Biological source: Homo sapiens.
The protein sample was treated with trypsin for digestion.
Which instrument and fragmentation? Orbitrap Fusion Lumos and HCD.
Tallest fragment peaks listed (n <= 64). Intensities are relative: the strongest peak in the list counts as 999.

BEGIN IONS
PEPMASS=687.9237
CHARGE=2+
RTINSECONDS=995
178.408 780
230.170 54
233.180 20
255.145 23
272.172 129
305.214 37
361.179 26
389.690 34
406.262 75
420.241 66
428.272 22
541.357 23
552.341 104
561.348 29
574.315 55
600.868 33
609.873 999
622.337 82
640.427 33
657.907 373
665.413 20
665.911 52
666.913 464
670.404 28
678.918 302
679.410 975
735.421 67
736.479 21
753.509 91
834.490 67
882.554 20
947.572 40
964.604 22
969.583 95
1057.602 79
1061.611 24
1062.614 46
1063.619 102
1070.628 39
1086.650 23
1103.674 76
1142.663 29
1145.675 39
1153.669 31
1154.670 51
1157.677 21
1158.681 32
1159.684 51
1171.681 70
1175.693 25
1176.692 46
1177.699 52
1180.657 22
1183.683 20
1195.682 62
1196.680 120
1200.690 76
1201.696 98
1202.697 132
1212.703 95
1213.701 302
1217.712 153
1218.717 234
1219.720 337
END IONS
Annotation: y2 = 272.172 | y3 = 428.272 | y4 = 541.357 | y5 = 640.427 | y6 = 753.509 | y7 = 882.554 | y8 = 969.583 | b1 = 406.262 | b3 = 622.337 | b4 = 735.421 | b5 = 834.490 | b6 = 947.572 | b7 = 1103.674 | b7++ = 552.341 | b8++ = 600.868 | y2-NH3 = 255.145 | y6-NH3 = 736.479 | b7-NH3 = 1086.650 | prec-H2O++ = 678.918 | prec-NH3++ = 679.410 | cleaved tag = 305.214
Best candidate: (tmtpro)-TSEIVLRPR, secure, 99%
Monoisotopic mass: 1373.8315 Da; Mass error: +1.0 ppm; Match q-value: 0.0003; Taxon: Homo sapiens; Neutral mass: 1373.833 Da; Residues the ladder does not order: none